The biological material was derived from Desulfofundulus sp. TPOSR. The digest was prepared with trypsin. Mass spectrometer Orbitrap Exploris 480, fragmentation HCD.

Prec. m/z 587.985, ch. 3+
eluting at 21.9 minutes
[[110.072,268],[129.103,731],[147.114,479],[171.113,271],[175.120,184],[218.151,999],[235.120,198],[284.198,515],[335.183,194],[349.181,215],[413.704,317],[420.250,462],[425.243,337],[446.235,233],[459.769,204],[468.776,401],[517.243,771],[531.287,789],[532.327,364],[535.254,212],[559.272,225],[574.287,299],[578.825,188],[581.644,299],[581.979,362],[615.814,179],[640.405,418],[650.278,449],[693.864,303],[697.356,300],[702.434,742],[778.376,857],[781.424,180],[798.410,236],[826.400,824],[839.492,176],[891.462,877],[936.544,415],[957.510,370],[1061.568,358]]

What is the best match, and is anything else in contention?
RQQFHEPHGLPIFR (very strong)

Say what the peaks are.
imm(H) = 110.072 | y1 = 175.120 | b5 2+ = 349.181 | b6 2+ = 413.704 | y7 2+ = 420.250 | y8 2+ = 468.776 | y4 = 532.327 | b9 2+ = 559.272 | prec-H2O 3+ = 581.979 | b10 2+ = 615.814 | b5 = 697.356 | y6 = 702.434 | a6 = 798.410 | b6 = 826.400 | y7 = 839.492 | y8 = 936.544

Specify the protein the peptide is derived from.
Phosphoribosylformylglycinamidine synthase subunit PurQ (purQ, A0A1M6J4J2, Desulfofundulus thermosubterraneus), residues 237 to 250.

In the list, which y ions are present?
y1, y4, y6, y7 and y8.